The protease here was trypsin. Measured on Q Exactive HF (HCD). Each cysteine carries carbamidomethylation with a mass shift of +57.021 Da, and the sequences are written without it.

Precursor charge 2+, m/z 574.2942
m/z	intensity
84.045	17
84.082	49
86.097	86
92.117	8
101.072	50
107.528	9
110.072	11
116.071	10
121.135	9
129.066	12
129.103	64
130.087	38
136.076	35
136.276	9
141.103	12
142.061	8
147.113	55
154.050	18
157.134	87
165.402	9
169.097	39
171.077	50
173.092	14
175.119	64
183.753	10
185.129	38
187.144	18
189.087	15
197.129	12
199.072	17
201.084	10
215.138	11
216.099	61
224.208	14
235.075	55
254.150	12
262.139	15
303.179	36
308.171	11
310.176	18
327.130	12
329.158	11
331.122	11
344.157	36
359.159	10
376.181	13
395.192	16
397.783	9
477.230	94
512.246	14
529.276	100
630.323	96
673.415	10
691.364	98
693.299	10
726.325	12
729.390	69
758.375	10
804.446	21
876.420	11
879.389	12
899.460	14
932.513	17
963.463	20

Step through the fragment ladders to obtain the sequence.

A neutral mass of 1146.574 Da follows from the precursor at m/z 574.2942 with charge 2+.

Start at 19.018 (water plus a proton) and follow the y series from the C-terminus:
y1 175.119: +156.101 = R
y2 303.179: +128.060 = Q
y4 529.276: +226.097 = a gap (could be E + P, in either order)
y5 630.323: +101.047 = T
y6 729.390: +99.067 = V
y7 876.420: +147.030 = M(+15.99)
y8 963.463: +87.043 = S
MH+ exceeds the last y ion by 184.12, corresponding to a gap (could be A + L/I, in either order)

Partial sequence: (184.12 Da)SM(ox)VT(226.097 Da)QR.

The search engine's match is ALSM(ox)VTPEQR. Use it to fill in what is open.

The gap of 184.12 is AL, calculated 184.121.
The gap of 226.097 is PE, calculated 226.095.
The whole peptide comes to 1146.570 Da, against 1146.574 measured.

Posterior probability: 99%
Ions assigned: 529.276 -> y4; 630.323 -> y5; 157.134 -> a2; 86.097 -> L/I immonium; 729.390 -> y6; 175.119 -> y1; 101.072 -> Q immonium; 185.129 -> b2; 303.179 -> y2; 963.463 -> y8; 84.045 -> E-H2O immonium; 512.246 -> y4-NH3; 899.460 -> y8-CH4SO; 254.150 -> b3-H2O; 876.420 -> y7